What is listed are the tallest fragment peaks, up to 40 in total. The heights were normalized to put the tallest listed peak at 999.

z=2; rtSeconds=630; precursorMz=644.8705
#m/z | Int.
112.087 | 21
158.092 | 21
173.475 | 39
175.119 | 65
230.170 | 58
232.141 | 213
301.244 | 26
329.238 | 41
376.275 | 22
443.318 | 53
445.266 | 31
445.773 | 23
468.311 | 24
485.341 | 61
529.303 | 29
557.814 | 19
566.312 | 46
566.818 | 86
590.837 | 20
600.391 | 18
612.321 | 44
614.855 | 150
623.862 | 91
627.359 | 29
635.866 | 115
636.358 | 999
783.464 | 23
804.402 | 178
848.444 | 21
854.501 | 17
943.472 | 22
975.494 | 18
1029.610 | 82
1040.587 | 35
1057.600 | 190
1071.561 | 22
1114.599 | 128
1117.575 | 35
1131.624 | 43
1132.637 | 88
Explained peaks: 112.087 (Imm-R-NH3), 158.092 (y(1)-NH3), 175.119 (y(1)), 230.170 (tag ion), 232.141 (y(2)), 301.244 (a(1)), 329.238 (b(1)), 468.311 (b(2)-NH3), 485.341 (b(2)), 529.303 (b(8) 2+), 557.814 (b(9) 2+), 635.866 (precursor-H2O 2+), 636.358 (precursor-NH3 2+), 804.402 (y(8)), 854.501 (b(6)-NH3), 943.472 (y(9)-NH3), 1029.610 (a(8)), 1057.600 (b(8))
First choice: (tmt)-VRPAFAGEGR [highly likely, 90%]
PTMs: a TMT 6/10/11-plex tag on the N-terminus; Theoretical neutral mass: 1287.7251 Da; Mass error: +1.1 ppm; Backbone bonds with an ion: 4 of 9; Protein match: UDP-3-O-acyl-N-acetylglucosamine deacetylase (CHLRE_16g653350v5, A0A2K3CSZ9); Neutral mass: 1287.726 Da; Order not fixed by the main ion series: P3-E8

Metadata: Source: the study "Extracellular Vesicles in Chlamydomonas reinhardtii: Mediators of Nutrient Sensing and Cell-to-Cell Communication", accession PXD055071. Derived from Chlamydomonas reinhardtii. Sample conditions: material: extracellular vesicles from culture medium. The protein sample was treated with trypsin for digestion. Tandem mass spectra were obtained on Orbitrap Fusion by means of HCD fragmentation.